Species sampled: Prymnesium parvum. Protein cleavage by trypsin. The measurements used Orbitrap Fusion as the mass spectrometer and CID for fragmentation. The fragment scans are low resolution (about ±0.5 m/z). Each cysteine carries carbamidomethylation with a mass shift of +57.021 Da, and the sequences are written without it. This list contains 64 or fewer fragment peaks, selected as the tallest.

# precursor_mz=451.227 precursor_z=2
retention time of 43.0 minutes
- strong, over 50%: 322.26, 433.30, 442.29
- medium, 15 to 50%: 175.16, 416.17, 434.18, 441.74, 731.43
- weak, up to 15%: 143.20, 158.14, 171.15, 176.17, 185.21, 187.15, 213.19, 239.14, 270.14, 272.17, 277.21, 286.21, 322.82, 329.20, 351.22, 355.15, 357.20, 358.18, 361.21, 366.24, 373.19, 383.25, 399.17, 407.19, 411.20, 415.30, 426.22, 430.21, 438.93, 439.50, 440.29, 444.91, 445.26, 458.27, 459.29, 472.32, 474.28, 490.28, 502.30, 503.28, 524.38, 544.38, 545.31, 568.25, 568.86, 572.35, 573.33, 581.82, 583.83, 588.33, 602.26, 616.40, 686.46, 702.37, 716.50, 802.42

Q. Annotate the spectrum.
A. [(175.16, "y1"), (272.17, "y2"), (458.27, "y3"), (545.31, "y4"), (616.40, "y5"), (731.43, "y6"), (802.42, "y7"), (171.15, "b2"), (286.21, "b3"), (357.20, "b4"), (158.14, "y1-NH3"), (426.22, "b5-H2O"), (143.20, "a2"), (329.20, "a4"), (442.29, "p-H2O++")]

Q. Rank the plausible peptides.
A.
1. VADASWPR: very high